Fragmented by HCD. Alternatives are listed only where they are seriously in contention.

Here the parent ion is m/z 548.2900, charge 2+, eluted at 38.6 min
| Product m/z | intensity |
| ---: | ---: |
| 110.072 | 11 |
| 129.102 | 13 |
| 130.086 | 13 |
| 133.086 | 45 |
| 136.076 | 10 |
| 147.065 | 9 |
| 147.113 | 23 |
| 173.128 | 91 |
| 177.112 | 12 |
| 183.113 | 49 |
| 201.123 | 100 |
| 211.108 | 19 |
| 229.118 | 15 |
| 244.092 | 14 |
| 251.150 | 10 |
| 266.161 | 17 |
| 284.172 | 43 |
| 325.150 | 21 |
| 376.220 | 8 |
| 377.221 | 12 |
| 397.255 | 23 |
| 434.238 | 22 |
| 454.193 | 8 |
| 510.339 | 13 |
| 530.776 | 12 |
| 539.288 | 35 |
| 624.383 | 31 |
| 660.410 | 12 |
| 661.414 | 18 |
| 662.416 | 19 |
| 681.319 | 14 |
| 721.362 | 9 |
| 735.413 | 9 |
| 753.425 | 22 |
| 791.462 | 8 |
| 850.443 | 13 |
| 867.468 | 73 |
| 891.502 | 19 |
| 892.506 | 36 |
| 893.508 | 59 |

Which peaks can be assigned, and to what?
y1 at 147.113, y2 at 284.172, y3 at 397.255, y4 at 510.339, y5 at 624.383, y6 at 753.425, y7 at 867.468, y7++ at 434.238, b2 at 229.118, y1-H2O at 129.102, y1-NH3 at 130.086, y2-H2O at 266.161, y6-H2O at 735.413, y7-NH3 at 850.443, b2-H2O at 211.108, b3-H2O at 325.150, b4-H2O at 454.193, b6-H2O at 681.319, a2 at 201.123, precursor-H2O++ at 539.288, int NE at 244.092, int LH at 251.150, H immonium at 110.072

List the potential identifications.
EVNENILHK, 90%

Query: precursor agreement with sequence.
Taking 548.2933 as the calculated m/z, the error equals -6.0 ppm.

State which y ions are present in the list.
y1, y2, y3, y4, y5, y6 and y7.

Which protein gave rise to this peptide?
Protein Abitram (ABITRAM, Q9NX38), residues 121 to 129.

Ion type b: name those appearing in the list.
b2.